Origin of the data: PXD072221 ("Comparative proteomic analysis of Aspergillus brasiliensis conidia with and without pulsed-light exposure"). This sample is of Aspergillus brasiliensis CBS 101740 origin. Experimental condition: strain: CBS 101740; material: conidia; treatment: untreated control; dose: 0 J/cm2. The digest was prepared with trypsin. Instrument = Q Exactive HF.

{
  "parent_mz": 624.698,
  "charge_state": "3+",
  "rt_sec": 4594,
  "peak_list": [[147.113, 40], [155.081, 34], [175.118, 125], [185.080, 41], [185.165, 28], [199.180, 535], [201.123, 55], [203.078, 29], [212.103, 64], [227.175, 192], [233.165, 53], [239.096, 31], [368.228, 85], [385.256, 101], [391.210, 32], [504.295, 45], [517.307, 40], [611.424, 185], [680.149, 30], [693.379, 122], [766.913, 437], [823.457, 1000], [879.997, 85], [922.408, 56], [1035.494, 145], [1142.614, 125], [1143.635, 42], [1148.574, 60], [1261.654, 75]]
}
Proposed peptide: LIIFSRPMSTDLLPIR (very strong, 99%)
Modifications: none
Theoretical neutral mass: 1871.0703 Da
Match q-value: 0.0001
Source protein: Nephrocystin 3-like N-terminal domain-containing protein (ASPBRDRAFT_162737, A0A1L9U5M6)
Position in protein: 423-438
Species: Aspergillus brasiliensis
Neutral mass: 1871.072 Da
Assigned peaks:
* 175.118 = y1 +R
* 385.256 = y3 +PI
* 611.424 = y5 +LL
* 1142.614 = y10
* 693.379 = y12(2+) +SR
* 766.913 = y13(2+) +F
* 823.457 = y14(2+) +I
* 879.997 = y15(2+) +I
* 227.175 = b2 +LI
* 1261.654 = b11
* 368.228 = y3-17
* 199.180 = a2
* 391.210 = int(FSR)